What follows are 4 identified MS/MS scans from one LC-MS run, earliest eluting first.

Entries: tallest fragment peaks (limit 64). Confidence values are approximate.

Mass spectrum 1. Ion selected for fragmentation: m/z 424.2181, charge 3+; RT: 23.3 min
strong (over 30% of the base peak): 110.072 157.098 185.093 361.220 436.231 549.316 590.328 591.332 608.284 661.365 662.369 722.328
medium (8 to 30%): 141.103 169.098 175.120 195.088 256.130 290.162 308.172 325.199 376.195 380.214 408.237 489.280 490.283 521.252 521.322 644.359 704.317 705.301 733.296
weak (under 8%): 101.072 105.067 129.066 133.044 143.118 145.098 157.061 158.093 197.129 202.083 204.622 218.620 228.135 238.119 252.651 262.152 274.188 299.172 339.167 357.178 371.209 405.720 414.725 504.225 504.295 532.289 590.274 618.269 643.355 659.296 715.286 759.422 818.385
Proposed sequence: HGIQINSC(cam)SVR
Reliability: 99%
Taxon: Homo sapiens
Peaks accounted for:
175.12: y1
274.19: y2
361.22: y3
521.25: y4
608.28: y5
722.33: y6
195.09: b2
308.17: b3
436.23: b4
218.62: b4++
549.32: b5
158.09: y1-NH3
504.23: y4-NH3
590.27: y5-H2O
704.32: y6-H2O
705.30: y6-NH3
818.39: y7-NH3
290.16: b3-H2O
532.29: b5-NH3
408.24: a4
521.32: a5
202.08: internal-NS
228.14: internal-IN
299.17: internal-GIQ
101.07: Q immonium
110.07: H immonium
133.04: C(cam) immonium

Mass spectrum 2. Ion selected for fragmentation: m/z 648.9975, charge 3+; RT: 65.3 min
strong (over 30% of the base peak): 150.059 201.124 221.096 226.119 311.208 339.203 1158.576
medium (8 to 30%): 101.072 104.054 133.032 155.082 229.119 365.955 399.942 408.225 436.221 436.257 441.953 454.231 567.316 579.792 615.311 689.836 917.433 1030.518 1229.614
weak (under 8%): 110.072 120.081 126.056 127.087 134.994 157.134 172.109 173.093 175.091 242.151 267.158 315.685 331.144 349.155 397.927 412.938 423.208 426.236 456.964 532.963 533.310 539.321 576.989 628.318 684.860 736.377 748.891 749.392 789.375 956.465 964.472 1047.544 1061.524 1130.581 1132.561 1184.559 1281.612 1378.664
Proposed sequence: DLPGAIPPPMSAAHQLQAM
Reliability: 99%
Taxon: Homo sapiens
Peaks accounted for:
150.06: y1
221.10: y2
349.16: y3
956.47: y9
1184.56: y11
1281.61: y12
1378.66: y13
689.84: y13++
229.12: b2
454.23: b5
567.32: b6
331.14: y3-H2O
436.22: b5-H2O
201.12: a2
426.24: a5
539.32: a6
226.12: internal-PGA
242.15: internal-GAI
339.20: internal-LPGA
423.21: internal-PPPM
436.26: internal-PGAIP
533.31: internal-PGAIPP
101.07: Q immonium
104.05: M immonium
110.07: H immonium

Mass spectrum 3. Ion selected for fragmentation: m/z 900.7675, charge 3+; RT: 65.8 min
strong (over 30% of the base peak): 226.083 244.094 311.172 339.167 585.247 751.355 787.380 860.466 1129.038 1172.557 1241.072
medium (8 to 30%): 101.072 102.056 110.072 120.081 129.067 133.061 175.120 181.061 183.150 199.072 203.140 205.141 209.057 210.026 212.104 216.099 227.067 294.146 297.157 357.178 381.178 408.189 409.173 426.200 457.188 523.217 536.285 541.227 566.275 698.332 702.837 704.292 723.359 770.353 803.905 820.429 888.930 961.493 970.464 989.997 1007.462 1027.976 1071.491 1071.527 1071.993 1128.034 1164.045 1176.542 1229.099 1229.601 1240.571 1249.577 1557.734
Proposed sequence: ENLSDYC(cam)VLGQRPMHLPNMNQLA
Reliability: 90%
Taxon: Homo sapiens
Peaks accounted for:
203.14: y2
787.38: y7
803.91: y14++
990.00: y17++
1071.53: y18++
1129.04: y19++
1172.56: y20++
1229.10: y21++
244.09: b2
357.18: b3
1249.58: b21++
770.35: y7-NH3
1164.05: y20-NH3++
226.08: b2-H2O
227.07: b2-NH3
339.17: b3-H2O
426.20: b4-H2O
541.23: b5-H2O
704.29: b6-H2O
1176.54: b20-H2O++
1240.57: b21-H2O++
1241.07: b21-NH3++
102.06: a1
216.10: a2
212.10: internal-PN
457.19: internal-PNMN
585.25: internal-PNMNQ
698.33: internal-PNMNQL
101.07: Q immonium
110.07: H immonium
1229.60: y21++ 13C

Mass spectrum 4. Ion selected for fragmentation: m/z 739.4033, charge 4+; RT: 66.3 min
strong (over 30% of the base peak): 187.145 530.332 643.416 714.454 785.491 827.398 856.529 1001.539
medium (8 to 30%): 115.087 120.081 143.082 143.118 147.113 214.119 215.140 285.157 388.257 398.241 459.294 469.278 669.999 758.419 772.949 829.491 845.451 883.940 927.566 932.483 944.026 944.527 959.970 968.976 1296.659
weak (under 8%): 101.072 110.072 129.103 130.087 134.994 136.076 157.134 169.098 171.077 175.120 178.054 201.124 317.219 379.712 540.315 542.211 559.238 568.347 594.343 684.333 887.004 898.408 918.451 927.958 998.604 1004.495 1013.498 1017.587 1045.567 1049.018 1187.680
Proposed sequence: (carb)-ERKTKVERDIGEGNLSTAAAAALAAAAVK
Reliability: 90%
Taxon: Homo sapiens
Peaks accounted for:
147.11: y1
317.22: y3
388.26: y4
459.29: y5
530.33: y6
643.42: y7
714.45: y8
785.49: y9
856.53: y10
927.57: y11
998.60: y12
129.10: y1-H2O
130.09: y1-NH3
214.12: internal-AAA
285.16: internal-GNL

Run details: Taxonomy: Homo sapiens. Conditions of this sample: strain: U2OS; material: cells; method: Q Exactive HF; fraction: F2. Precursor fragmentation: HCD.